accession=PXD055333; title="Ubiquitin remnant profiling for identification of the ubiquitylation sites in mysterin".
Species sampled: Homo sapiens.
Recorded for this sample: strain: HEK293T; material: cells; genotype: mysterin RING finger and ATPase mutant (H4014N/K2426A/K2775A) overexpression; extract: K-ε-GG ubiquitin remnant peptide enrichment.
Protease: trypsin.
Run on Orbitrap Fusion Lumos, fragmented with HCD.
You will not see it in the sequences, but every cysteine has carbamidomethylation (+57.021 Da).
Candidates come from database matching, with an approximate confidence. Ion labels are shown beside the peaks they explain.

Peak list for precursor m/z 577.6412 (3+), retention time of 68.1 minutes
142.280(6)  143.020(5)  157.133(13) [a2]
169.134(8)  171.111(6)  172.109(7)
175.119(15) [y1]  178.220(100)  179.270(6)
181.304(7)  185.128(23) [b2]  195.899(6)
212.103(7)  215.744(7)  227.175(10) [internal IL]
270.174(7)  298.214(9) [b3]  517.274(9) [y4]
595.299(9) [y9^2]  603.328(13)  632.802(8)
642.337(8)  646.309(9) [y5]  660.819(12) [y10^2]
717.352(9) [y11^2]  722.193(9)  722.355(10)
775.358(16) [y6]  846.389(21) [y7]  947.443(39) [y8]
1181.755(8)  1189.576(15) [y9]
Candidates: {"LAILMK(+114.04)TAEENLDR": "confident, 99%"}
Theoretical neutral mass: 1729.9033 Da; Mass error: -0.9 ppm; Bonds covered: 10 of 13; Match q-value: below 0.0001; Measured neutral mass: 1729.902 Da; Order not shown by the fragments: L1-A2, N11-D13